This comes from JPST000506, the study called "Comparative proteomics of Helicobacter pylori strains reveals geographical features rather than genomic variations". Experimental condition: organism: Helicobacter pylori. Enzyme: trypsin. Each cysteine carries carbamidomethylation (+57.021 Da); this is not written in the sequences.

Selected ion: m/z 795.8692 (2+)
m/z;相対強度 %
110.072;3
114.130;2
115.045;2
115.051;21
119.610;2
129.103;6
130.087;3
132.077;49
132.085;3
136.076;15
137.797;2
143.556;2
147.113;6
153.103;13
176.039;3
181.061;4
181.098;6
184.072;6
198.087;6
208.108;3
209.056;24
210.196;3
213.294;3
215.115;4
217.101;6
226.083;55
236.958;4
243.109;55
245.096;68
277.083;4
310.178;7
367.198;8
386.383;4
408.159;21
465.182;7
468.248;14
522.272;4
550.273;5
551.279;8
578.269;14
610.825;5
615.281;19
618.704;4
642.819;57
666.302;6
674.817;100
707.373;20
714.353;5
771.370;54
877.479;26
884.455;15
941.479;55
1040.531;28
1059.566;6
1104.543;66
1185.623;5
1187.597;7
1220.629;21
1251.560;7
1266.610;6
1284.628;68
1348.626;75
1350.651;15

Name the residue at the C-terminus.
Lysine (K).

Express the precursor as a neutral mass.
1589.724 Da, obtained as 2 × (m/z − 1.00728).

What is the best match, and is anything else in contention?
{"NQPM[Oxidation]YGLGVM[Oxidation]TGYK": "99%"}

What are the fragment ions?
y1-H2O at 129.10, y1-NH3 at 130.09, immonium Y at 136.08, y1 at 147.11, a2 at 215.12, int(PM[Oxidation]-CO) at 217.10, b2-NH3 at 226.08, b2 at 243.11, int(PM[Oxidation]) at 245.10, y2 at 310.18, y3 at 367.20, int(PM[Oxidation]Y) at 408.16, int(PM[Oxidation]YG) at 465.18, y4 at 468.25, y5-CH4SO at 551.28, int(PM[Oxidation]YGL) at 578.27, y5 at 615.28, y12-CH4SO++ at 642.82, y12-NH3++ at 666.30, y12++ at 674.82, y7-CH4SO at 707.37, y6 at 714.35, y7 at 771.37, y9-CH4SO at 877.48, y8 at 884.46, y9 at 941.48, y10 at 1104.54, y11 at 1251.56, y12-CH4SO at 1284.63, y12 at 1348.63

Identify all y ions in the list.
y1, y2, y3, y4, y5, y6, y7, y8, y9, y10, y11 and y12.